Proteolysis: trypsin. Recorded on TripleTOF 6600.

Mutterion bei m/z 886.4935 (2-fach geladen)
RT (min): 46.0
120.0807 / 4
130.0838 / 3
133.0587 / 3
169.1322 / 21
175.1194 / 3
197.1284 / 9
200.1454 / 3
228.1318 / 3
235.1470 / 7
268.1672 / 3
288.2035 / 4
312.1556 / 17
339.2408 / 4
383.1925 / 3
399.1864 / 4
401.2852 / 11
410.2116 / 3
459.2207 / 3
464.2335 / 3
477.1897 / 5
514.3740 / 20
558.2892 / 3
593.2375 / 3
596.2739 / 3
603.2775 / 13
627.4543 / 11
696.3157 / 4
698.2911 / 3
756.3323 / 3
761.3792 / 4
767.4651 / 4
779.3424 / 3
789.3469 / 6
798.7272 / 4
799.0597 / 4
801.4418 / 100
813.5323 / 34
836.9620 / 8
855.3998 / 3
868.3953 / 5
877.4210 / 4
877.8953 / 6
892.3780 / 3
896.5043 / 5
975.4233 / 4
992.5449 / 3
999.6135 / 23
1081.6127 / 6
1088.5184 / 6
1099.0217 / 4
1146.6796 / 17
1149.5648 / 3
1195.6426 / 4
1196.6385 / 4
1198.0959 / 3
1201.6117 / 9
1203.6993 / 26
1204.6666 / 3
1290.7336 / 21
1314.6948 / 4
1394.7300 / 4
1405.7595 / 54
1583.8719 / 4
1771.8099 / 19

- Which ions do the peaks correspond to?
  120.0807 = imm(F) | 169.1322 = int PV-CO | 175.1194 = y1 | 197.1284 = int PV | 268.1672 = b3 | 288.2035 = y2 | 312.1556 = int PVD | 383.1925 = int APVD | 399.1864 = int PVDS | 401.2852 = y3 | 514.3740 = y4 | 603.2775 = int PVDSGF | 627.4543 = y5 | 801.4418 = y13^2 | 813.5323 = y6 | 836.9620 = y14^2 | 999.6135 = y7 | 1146.6796 = y8 | 1203.6993 = y9 | 1290.7336 = y10 | 1405.7595 = y11 | 1583.8719 = y13-H2O

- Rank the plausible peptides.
    VAPVDSGFWWIILLR 0.99

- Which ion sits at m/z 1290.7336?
  It is y10 at m/z 1290.7336: the last 10 residues (SGFWWIILLR), charge 1+.